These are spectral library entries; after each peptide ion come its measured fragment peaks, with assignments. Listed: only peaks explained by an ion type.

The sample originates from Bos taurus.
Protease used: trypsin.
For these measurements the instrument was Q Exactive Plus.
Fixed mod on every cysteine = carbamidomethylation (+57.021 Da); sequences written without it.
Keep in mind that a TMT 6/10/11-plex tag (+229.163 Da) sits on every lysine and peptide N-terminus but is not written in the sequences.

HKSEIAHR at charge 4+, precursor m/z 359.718
peak_mz 102.06, relInt 160, assignment immonium E
peak_mz 110.07, relInt 516, assignment immonium H
peak_mz 175.12, relInt 623, assignment y1
peak_mz 184.12, relInt 640, assignment b1++
peak_mz 230.17, relInt 999, assignment tag ion
peak_mz 242.17, relInt 145, assignment b2+++
peak_mz 271.18, relInt 206, assignment b3+++
peak_mz 312.18, relInt 229, assignment y2
peak_mz 314.19, relInt 93, assignment b4+++
peak_mz 362.75, relInt 197, assignment b2++
peak_mz 367.23, relInt 121, assignment b1
peak_mz 383.21, relInt 546, assignment y3
peak_mz 397.26, relInt 136, assignment b3-H2O++
peak_mz 406.26, relInt 215, assignment b3++
peak_mz 470.78, relInt 509, assignment b4++
peak_mz 496.30, relInt 146, assignment y4
Assignment confidence: firm, 99%